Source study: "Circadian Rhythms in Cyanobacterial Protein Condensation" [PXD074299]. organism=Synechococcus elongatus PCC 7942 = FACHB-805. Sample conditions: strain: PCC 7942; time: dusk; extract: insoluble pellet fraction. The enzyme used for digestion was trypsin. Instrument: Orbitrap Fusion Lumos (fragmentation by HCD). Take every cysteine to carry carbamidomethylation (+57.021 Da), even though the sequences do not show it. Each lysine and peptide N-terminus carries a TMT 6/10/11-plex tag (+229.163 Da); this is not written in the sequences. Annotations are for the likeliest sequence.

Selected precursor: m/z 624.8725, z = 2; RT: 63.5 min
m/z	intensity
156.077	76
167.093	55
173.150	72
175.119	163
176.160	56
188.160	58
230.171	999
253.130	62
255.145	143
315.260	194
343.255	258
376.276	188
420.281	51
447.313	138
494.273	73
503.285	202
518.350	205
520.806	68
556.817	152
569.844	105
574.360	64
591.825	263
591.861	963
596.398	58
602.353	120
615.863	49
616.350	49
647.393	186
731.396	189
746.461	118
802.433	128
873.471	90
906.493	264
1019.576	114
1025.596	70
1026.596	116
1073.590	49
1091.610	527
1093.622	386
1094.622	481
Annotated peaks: [(376.276, "y1"), (447.313, "y2"), (518.350, "y3"), (647.393, "y4"), (746.461, "y5"), (906.493, "y6"), (343.255, "b1"), (503.285, "b2"), (602.353, "b3"), (731.396, "b4"), (802.433, "b5"), (873.471, "b6"), (315.260, "a1"), (574.360, "a3"), (615.863, "precursor-H2O++"), (230.171, "whole tag")]
Peptide: LCVEAAK - 0.99
Modified residues: only the fixed ones
Chemical formula: C49[13C]8H99N11[15N]2O15S
Monoisotopic mass: 1247.7313 Da
Precursor mass error: -0.7 ppm
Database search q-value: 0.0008
From protein: Transketolase (Synpcc7942_0538, Q31QU9)
Protein positions: 567-573
Taxon: Synechococcus elongatus
Stretches of unproven order: none